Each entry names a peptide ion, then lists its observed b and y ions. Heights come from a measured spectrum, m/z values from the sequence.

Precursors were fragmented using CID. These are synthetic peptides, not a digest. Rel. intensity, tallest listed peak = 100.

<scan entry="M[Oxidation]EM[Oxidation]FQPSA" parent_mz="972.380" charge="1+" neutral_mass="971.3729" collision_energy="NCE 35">
<mz>402.20 424.12 571.19 696.30 699.25 796.30 883.33</mz>
<intensity>2 12 13 2 100 3 6</intensity>
<label>"y4" "b3" "b4" "y6" "b5" "b6" "b7"</label>
</scan>

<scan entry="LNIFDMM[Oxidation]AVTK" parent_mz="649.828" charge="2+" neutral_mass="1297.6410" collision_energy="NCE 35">
<mz>228.13 248.16 341.22 347.23 418.27 488.29 536.26 565.30 593.29 603.31 696.34 734.35 811.37 881.39 952.43 958.44 1051.50 1071.52 1152.54 1185.56</mz>
<intensity>32 10 22 4 8 6 13 11 3 8 16 3 56 4 3 100 14 46 5 2</intensity>
<label>"b2" "y2" "b3" "y3" "y4" "b4" "y9^2" "y5" "y10^2" "b5" "y6" "b6" "y7" "b7" "b8" "y8" "b9" "y9" "b10" "y10"</label>
</scan>

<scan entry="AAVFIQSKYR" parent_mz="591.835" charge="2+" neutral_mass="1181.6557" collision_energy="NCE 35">
<mz>175.12 242.15 338.18 341.19 389.22 397.73 466.28 471.26 502.30 520.80 553.31 556.32 630.36 681.37 717.39 794.45 845.49 941.52 1008.55 1040.59</mz>
<intensity>3 19 23 3 23 7 11 91 13 100 42 21 4 83 4 70 3 54 7 8</intensity>
<label>"y1" "b3" "y2" "y5^2" "b4" "y6^2" "y3" "y7^2" "b5" "y8^2" "y4" "y9^2" "b6" "y5" "b7" "y6" "b8" "y7" "b9" "y8"</label>
</scan>

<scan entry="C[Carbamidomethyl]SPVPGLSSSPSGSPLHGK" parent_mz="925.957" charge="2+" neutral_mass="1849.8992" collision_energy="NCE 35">
<mz>341.19 345.12 444.19 541.24 551.33 638.36 655.84 695.38 704.36 711.35 753.90 782.42 798.38 802.43 824.39 845.94 852.90 879.47 885.41 966.50 972.45 1053.53 1140.56 1156.53 1213.55 1253.65 1300.58 1310.67 1407.72 1506.79 1510.72 1603.84 1647.78</mz>
<intensity>1 4 13 1 6 2 2 9 69 9 1 2 3 34 4 2 2 19 3 7 6 9 23 1 1 2 3 4 100 1 2 3 2</intensity>
<label>"y3" "b3" "b4" "b5" "y5" "y6" "y14^2" "y7" "y15^2" "b7" "y16^2" "y8" "b8" "y17^2" "b17^2" "y18^2" "b18^2" "y9" "b9" "y10" "b10" "y11" "y12" "b12" "b13" "y13" "b14" "y14" "y15" "y16" "b16" "y17" "b17"</label>
</scan>

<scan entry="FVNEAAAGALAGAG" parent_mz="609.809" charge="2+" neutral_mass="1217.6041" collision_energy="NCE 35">
<mz>204.10 275.14 361.19 388.22 459.26 490.23 516.28 561.27 587.31 632.30 658.35 703.34 729.39 760.36 831.40 858.43 944.48 1015.52 1072.54</mz>
<intensity>8 12 5 53 18 12 93 43 100 78 38 85 18 15 65 8 33 30 20</intensity>
<label>"y3" "y4" "b3" "y5" "y6" "b4" "y7" "b5" "y8" "b6" "y9" "b7" "y10" "b8" "b9" "y11" "b10" "b11" "b12"</label>
</scan>

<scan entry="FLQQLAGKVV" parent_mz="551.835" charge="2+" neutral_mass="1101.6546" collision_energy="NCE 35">
<mz>217.15 261.16 345.25 389.22 402.27 421.76 443.76 473.31 478.30 493.30 517.28 586.39 630.36 701.40 714.45 758.42 842.51 886.51 985.58</mz>
<intensity>9 3 3 4 10 4 44 10 2 100 4 3 16 18 4 6 6 41 19</intensity>
<label>"y2" "b2" "y3" "b3" "y4" "y8^2" "b8^2" "y5" "y9^2" "b9^2" "b4" "y6" "b5" "b6" "y7" "b7" "y8" "b8" "b9"</label>
</scan>

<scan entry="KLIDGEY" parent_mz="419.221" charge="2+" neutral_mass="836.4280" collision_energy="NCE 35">
<mz>182.08 235.65 242.19 328.68 355.27 368.15 470.30 483.17 527.32 596.26 656.36</mz>
<intensity>47 1 4 1 33 6 10 24 2 5 100</intensity>
<label>"y1" "b4^2" "b2" "b6^2" "b3" "y3" "b4" "y4" "b5" "y5" "b6"</label>
</scan>